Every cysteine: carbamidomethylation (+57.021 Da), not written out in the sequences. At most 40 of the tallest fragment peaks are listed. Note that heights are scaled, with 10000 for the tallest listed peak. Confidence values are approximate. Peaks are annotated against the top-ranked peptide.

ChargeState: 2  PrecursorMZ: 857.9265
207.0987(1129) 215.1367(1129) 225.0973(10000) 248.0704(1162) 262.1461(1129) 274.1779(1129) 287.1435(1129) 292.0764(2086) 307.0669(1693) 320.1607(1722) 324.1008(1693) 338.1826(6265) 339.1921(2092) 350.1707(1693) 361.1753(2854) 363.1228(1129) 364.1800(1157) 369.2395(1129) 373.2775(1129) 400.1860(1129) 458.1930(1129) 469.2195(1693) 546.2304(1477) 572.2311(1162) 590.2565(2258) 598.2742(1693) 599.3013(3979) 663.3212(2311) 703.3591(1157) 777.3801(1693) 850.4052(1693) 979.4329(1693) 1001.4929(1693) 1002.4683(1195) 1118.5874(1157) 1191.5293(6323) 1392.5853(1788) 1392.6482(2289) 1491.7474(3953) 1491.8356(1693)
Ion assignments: 225.0973 is b_2 | 338.1826 is b_3 | 469.2195 is b_4 | 598.2742 is b_5 | 663.3212 is y_7 | 777.3801 is y_8 | 1001.4929 is y_10-NH3
Likeliest peptide: SHLMEVQLNGGSISDK
ID confidence: 90%
Next best: n/a
Modified residues: none; Elemental formula: C71H119N21O26S; Monoisotopic mass: 1713.8356 Da; Explained intensity: 30%; Cleavages seen: 6 of 15; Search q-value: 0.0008; Precursor neutral mass: 1713.838 Da; Residues the ladder does not order: S1-H2, V6-L8, G10-K16

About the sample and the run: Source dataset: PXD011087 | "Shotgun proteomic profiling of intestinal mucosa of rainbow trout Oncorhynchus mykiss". Origin (species): Oncorhynchus mykiss. Posterior intestinal mucosa scraped, pooled from 3 fish, lysed in urea/thiourea/CHAPS buffer, FASP digestion with trypsin/Lys-C, iRT peptides spiked; microflow C18 LC on TripleTOF 5600+, information-dependent acquisition (Top-40) for library, SWATH for quantification. Conditions of this sample: material: posterior intestinal mucosa; treatment: mock exposure (sterile tryptic soya broth); time: 3 days post exposure; extract: FASP tryptic digest. The proteins were cleaved with trypsin. The mass spectrometer was TripleTOF 5600.